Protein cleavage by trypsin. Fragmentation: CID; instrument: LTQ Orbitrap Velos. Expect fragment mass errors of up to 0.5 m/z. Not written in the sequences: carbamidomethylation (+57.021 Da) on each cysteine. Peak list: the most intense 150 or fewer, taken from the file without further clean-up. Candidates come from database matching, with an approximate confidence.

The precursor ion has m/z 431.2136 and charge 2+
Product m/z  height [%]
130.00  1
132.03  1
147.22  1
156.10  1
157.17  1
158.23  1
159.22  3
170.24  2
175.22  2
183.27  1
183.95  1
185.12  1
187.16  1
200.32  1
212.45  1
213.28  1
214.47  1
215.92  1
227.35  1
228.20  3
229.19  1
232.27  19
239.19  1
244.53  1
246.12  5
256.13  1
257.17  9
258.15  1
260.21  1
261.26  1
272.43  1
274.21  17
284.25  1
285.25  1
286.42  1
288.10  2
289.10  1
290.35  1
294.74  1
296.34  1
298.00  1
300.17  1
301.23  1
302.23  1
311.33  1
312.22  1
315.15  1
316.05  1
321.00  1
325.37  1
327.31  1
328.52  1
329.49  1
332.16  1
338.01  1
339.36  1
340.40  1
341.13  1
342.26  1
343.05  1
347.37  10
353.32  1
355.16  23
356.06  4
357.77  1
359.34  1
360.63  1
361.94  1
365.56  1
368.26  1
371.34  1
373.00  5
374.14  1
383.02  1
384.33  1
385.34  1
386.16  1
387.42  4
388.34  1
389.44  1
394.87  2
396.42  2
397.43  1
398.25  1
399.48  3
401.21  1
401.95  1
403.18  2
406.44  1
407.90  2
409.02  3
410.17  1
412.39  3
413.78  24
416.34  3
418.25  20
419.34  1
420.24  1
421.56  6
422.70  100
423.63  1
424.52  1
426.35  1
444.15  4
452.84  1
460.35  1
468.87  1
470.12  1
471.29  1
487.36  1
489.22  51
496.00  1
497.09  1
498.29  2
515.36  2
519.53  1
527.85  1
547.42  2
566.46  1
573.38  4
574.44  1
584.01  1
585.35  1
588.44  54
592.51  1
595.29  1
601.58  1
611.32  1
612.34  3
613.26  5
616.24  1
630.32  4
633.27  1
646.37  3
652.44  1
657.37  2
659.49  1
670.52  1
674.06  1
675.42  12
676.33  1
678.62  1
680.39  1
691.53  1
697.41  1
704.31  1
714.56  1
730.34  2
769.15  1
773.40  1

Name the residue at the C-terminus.
The residue is arginine (R).

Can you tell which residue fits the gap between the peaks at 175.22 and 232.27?
The observed gap, 57.05, agrees with the residue mass of glycine (G), 57.02.

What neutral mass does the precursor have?
860.413 Da; that is (m/z − 1.00728) times 2.

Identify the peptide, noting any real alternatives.
WSVAADGR
Certainty: 99%
Alternative assignments: none close

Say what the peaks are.
- y1, 175.22
- y2, 232.27
- a2, 246.12
- b2-NH3, 257.17
- b2, 274.21
- y3, 347.37
- b3-H2O, 355.16
- b3-H2O 13C, 356.06
- a4, 416.34
- y4, 418.25
- y4 13C, 419.34
- parent-H2O++, 422.70
- b4, 444.15
- y5, 489.22
- y6, 588.44
- b6-H2O, 612.34
- b6, 630.32
- y7, 675.42
- y7 13C, 676.33

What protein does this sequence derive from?
FAD-binding PCMH-type domain-containing protein (BN1723_010987, A0A0G4L373), residues 557 to 564.